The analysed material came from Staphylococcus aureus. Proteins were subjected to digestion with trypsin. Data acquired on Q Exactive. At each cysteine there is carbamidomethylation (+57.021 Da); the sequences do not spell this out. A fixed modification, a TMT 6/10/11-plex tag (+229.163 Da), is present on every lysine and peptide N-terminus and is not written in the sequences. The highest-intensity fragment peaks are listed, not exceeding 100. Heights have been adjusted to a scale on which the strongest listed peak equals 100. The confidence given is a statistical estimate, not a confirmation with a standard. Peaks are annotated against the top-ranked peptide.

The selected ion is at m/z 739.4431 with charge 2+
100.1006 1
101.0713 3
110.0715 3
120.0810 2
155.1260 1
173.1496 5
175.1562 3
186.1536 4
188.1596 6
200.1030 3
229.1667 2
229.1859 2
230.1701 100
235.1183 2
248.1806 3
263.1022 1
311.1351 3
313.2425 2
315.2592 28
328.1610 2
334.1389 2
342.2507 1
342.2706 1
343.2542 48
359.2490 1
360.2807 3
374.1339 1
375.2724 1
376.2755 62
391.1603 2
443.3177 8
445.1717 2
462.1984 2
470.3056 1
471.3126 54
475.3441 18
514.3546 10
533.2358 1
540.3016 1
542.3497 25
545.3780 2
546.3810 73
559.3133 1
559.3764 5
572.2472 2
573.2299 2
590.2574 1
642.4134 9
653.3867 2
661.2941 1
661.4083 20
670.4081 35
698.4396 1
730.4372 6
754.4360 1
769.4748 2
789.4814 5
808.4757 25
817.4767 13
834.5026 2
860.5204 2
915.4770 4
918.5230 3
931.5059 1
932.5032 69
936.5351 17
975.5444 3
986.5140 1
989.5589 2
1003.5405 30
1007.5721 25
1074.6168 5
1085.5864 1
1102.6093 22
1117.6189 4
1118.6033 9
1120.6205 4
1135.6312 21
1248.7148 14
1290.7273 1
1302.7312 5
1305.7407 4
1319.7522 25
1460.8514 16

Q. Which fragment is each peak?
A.
* 376.2755 = y1
* 475.3441 = y2
* 546.3810 = y3
* 661.4083 = y4
* 808.4757 = y5
* 936.5351 = y6
* 1007.5721 = y7
* 1135.6312 = y8
* 343.2542 = b1
* 471.3126 = b2
* 542.3497 = b3
* 670.4081 = b4
* 817.4767 = b5
* 932.5032 = b6
* 1003.5405 = b7
* 1102.6093 = b8
* 359.2490 = y1-NH3
* 918.5230 = y6-H2O
* 989.5589 = y7-H2O
* 1117.6189 = y8-H2O
* 1118.6033 = y8-NH3
* 559.3133 = y8-H2O(2+)
* 653.3867 = b4-NH3
* 915.4770 = b6-NH3
* 986.5140 = b7-NH3
* 1085.5864 = b8-NH3
* 315.2592 = a1
* 443.3177 = a2
* 514.3546 = a3
* 642.4134 = a4
* 789.4814 = a5
* 975.5444 = a7
* 1074.6168 = a8
* 730.4372 = precursor-H2O(2+)
* 200.1030 = int QA
* 263.1022 = int FD
* 328.1610 = int QAQ
* 334.1389 = int FDA
* 391.1603 = int QFD
* 462.1984 = int AQFD
* 101.0713 = imm Q
* 120.0810 = imm F
* 230.1701 = cleaved tag

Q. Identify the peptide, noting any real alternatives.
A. LQAQFDAVK - 99%

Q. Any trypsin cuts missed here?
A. Zero.

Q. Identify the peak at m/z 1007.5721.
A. At m/z 1007.5721: y7, corresponding to the last 7 residues (AQFDAVK), charge 1+.

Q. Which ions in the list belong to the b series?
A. b1, b2, b3, b4, b5, b6, b7 and b8.

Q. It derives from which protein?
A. Pyruvate dehydrogenase E1 component subunit alpha (pdhA, P60089), residues 5 to 13.